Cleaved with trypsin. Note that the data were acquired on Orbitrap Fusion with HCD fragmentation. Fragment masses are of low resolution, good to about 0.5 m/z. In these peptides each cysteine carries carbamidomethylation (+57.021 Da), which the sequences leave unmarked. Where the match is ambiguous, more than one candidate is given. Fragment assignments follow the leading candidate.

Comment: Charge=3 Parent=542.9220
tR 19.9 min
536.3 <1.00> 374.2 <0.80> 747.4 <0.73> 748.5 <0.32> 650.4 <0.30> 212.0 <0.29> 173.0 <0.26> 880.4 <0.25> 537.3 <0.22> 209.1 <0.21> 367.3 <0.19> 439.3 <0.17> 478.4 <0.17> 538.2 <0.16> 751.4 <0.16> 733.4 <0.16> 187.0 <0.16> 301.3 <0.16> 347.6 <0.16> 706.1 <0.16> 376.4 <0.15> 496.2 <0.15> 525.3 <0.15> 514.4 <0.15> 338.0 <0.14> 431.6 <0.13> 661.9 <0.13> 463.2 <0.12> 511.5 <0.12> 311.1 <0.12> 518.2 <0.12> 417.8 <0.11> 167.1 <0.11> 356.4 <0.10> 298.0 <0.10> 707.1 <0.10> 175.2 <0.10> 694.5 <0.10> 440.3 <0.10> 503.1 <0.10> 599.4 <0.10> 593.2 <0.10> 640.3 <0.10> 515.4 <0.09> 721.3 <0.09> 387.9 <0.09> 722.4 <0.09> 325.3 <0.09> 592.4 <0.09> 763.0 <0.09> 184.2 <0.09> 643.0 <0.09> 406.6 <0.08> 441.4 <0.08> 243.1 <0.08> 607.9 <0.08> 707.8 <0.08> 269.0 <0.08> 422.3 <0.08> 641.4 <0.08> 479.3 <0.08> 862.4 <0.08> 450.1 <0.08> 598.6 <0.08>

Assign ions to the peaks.
175.2 (y1 +R), 536.3 (y4 +PTY), 269.0 (y4++), 650.4 (y5 +N), 747.4 (y6 +P), 374.2 (y6++), 209.1 (b2 +AH), 496.2 (b5 +ETG), 593.2 (b6 +P), 751.4 (b8 +TG), 376.4 (b8++), 880.4 (b9 +E), 422.3 (y3-NH3), 733.4 (b8-H2O), 862.4 (b9-H2O), 537.3 (y4 isotope), 748.5 (y6 isotope)

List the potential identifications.
1. AHETGPTGEPNPTYR [confident, 99%]

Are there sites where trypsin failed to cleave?
No, none.

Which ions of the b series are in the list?
b2, b5, b6, b8 and b9.

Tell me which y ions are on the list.
y1, y4, y5 and y6.